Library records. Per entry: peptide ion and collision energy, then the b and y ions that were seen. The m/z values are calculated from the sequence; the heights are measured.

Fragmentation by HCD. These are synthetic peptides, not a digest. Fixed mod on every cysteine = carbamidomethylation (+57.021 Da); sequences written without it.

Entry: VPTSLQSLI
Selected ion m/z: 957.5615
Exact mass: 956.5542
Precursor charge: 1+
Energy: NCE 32
# peak_mz int label
132.102 6 y(1)
197.128 51 b(2)
245.186 11 y(2)
298.176 45 b(3)
332.218 4 y(3)
385.208 79 b(4)
460.277 17 y(4)
498.292 68 b(5)
626.351 100 b(6)
713.383 57 b(7)
826.467 32 b(8)
858.493 34 y(8)
$$$$

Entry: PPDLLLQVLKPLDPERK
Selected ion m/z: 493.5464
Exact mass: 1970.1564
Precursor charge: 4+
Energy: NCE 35
# peak_mz int label
147.113 9 y(1)
195.113 4 b(2)
265.158 100 y(4)²⁺
310.140 10 b(3)
423.224 45 b(4)
427.740 22 y(7)²⁺
432.257 13 y(3)
491.788 17 y(8)²⁺
529.309 56 y(4)
536.308 77 b(5)
548.330 8 y(9)²⁺
597.864 15 y(10)²⁺
644.336 8 y(5)
649.392 22 b(6)
661.893 11 y(11)²⁺
721.935 9 b(13)²⁺
777.451 21 b(7)
854.473 66 y(7)
876.519 11 b(8)
982.568 7 y(8)
989.603 8 b(9)
$$$$

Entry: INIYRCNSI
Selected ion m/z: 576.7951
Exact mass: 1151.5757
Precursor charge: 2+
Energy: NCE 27
# peak_mz int label
132.102 13 y(1)
219.134 16 y(2)
228.134 100 b(2)
341.218 14 b(3)
511.248 15 b(8)²⁺
649.309 22 y(5)
660.383 5 b(5)
812.372 87 y(6)
925.456 91 y(7)
934.456 19 b(7)
1021.488 15 b(8)
1039.499 61 y(8)
$$$$

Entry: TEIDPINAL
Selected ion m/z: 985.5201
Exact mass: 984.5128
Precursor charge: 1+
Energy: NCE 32
# peak_mz int label
203.139 3 y(2)
231.098 100 b(2)
317.182 32 y(3)
344.182 11 b(3)
430.266 3 y(4)
459.209 52 b(4)
527.319 80 y(5)
556.261 36 b(5)
642.346 6 y(6)
669.345 23 b(6)
783.388 8 b(7)
854.425 15 b(8)
$$$$

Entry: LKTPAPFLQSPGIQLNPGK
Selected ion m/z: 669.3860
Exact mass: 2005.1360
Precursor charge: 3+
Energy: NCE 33
# peak_mz int label
147.113 10 y(1)
204.134 14 y(2)
242.186 46 b(2)
301.187 100 y(3)
304.692 12 b(6)²⁺
328.690 1 y(6)²⁺
343.234 28 b(3)
378.226 7 b(7)²⁺
385.232 5 y(7)²⁺
415.230 32 y(4)
434.768 10 b(8)²⁺
440.287 2 b(4)
462.269 100 y(9)²⁺
498.797 5 b(9)²⁺
505.785 14 y(10)²⁺
511.324 11 b(5)
528.314 24 y(5)
542.313 3 b(10)²⁺
569.814 1 y(11)²⁺
619.351 1 b(12)²⁺
626.356 1 y(12)²⁺
656.373 23 y(6)
739.922 4 b(14)²⁺
748.417 6 y(14)²⁺
755.445 21 b(7)
769.457 7 y(7)
783.936 1 y(15)²⁺
826.478 20 y(8)
832.462 2 y(16)²⁺
853.485 1 b(16)²⁺
868.529 10 b(8)
882.986 1 y(17)²⁺
923.531 70 y(9)
996.588 5 b(9)
1010.563 30 y(10)
1083.620 8 b(10)
1138.621 6 y(11)
1237.694 1 b(12)
1251.706 2 y(12)
1350.778 1 b(13)
1398.774 1 y(13)
1478.837 1 b(14)
1495.827 1 y(14)
$$$$

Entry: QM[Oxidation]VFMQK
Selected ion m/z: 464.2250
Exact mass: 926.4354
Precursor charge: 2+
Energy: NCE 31
# peak_mz int label
147.113 100 y(1)
275.171 26 y(2)
276.101 7 b(2)
406.212 58 y(3)
553.280 74 y(4)
652.349 57 y(5)
799.384 31 y(6)
$$$$

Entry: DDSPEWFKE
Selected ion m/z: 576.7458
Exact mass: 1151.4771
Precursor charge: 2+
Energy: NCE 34
# peak_mz int label
148.060 39 y(1)
231.061 100 b(2)
276.155 52 y(2)
318.093 14 b(3)
415.146 2 b(4)
418.203 64 y(6)²⁺
423.224 27 y(3)
461.719 11 y(7)²⁺
544.189 4 b(5)
609.303 29 y(4)
730.268 2 b(6)
738.346 15 y(5)
835.398 40 y(6)
877.336 1 b(7)
922.430 13 y(7)
1037.457 1 y(8)
$$$$

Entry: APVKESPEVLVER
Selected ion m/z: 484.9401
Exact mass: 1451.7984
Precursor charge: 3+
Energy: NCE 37
# peak_mz int label
169.097 14 b(2)
175.119 45 y(1)
202.119 1 y(3)²⁺
258.661 3 y(4)²⁺
268.166 5 b(3)
304.162 24 y(2)
306.671 1 b(6)²⁺
308.195 1 y(5)²⁺
355.198 5 b(7)²⁺
396.261 5 b(4)
403.230 78 y(3)
419.719 4 b(8)²⁺
421.243 2 y(7)²⁺
469.253 1 b(9)²⁺
516.314 100 y(4)
525.303 6 b(5)
593.327 3 y(10)²⁺
612.335 19 b(6)
615.382 45 y(5)
642.862 1 y(11)²⁺
691.388 1 y(12)²⁺
709.388 1 b(7)
744.425 11 y(6)
838.430 17 b(8)
841.478 8 y(7)
928.510 7 y(8)
937.499 5 b(9)
1050.583 1 b(10)
1057.552 7 y(9)
1185.647 2 y(10)
1284.716 1 y(11)
$$$$

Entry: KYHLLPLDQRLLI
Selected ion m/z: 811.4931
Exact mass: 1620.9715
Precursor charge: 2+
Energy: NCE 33
# peak_mz int label
132.102 1 y(1)
245.186 1 y(2)
292.166 5 b(2)
429.224 15 b(3)
484.300 2 y(8)²⁺
542.309 21 b(4)
632.862 2 b(10)²⁺
642.430 58 y(5)
655.393 28 b(5)
665.914 15 y(11)²⁺
689.404 4 b(11)²⁺
745.946 3 b(12)²⁺
747.446 2 y(12)²⁺
752.445 1 b(6)
757.457 4 y(6)
865.529 1 b(7)
870.541 2 y(7)
967.594 100 y(8)
980.556 4 b(8)
1080.678 43 y(9)
1193.762 23 y(10)
1330.821 3 y(11)
$$$$

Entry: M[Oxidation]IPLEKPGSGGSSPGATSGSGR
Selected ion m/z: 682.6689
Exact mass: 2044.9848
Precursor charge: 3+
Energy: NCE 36
# peak_mz int label
175.119 4 y(1)
232.140 2 y(2)
261.127 17 b(2)
319.172 1 y(3)
376.194 8 y(4)
395.196 24 y(9)²⁺
438.712 1 y(10)²⁺
463.226 14 y(5)
564.274 20 y(6)
635.311 11 y(7)
659.803 25 y(16)²⁺
692.332 26 y(8)
706.348 2 b(15)²⁺
723.850 21 y(17)²⁺
788.372 7 y(18)²⁺
789.385 54 y(9)
844.914 3 y(19)²⁺
876.417 9 y(10)
893.440 26 y(20)²⁺
963.449 4 y(11)
1020.470 5 y(12)
1077.492 10 y(13)
1164.524 6 y(14)
1221.545 11 y(15)
1318.598 100 y(16)
1446.693 3 y(17)
1575.736 2 y(18)
$$$$